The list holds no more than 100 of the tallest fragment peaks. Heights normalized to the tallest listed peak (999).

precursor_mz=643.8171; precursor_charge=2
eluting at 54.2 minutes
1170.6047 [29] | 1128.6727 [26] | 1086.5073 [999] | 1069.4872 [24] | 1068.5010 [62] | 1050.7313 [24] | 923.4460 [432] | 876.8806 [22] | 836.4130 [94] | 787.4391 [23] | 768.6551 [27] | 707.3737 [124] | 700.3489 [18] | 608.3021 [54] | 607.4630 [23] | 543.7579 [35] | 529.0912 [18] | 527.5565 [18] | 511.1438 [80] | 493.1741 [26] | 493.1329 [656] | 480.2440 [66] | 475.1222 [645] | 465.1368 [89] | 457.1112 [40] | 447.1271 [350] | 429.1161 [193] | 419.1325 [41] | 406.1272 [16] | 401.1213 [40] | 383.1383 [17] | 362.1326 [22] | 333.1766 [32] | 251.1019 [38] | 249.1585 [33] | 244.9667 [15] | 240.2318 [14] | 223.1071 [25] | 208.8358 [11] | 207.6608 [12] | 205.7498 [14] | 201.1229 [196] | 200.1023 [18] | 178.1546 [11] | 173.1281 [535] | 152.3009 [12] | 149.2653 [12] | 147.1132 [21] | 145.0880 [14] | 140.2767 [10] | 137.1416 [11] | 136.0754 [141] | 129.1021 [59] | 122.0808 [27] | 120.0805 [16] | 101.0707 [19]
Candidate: TVYSEVQFADK (confident, 99%)
PTMs: none | Explained intensity: 53% | Bond coverage: 8 of 10 | Neutral mass: 1285.620 Da | Residues whose order the peaks leave open: T1-V2, A9-D10
Identified fragments: 101.0707 immonium Q | 120.0805 immonium F | 129.1021 y1-H2O+ | 136.0754 immonium Y | 147.1132 y1+ | 173.1281 a2+ | 201.1229 b2+ | 223.1071 internal YS-CO | 251.1019 internal YS | 333.1766 y3+ | 480.2440 y4+ | 543.7579 y9++ | 608.3021 y5+ | 707.3737 y6+ | 836.4130 y7+ | 923.4460 y8+ | 1068.5010 y9-H2O+ | 1069.4872 y9-NH3+ | 1086.5073 y9+

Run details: The sample derives from Homo sapiens. Undigested sample; no protease applied. The experiment used Orbitrap Fusion Lumos as its mass spectrometer.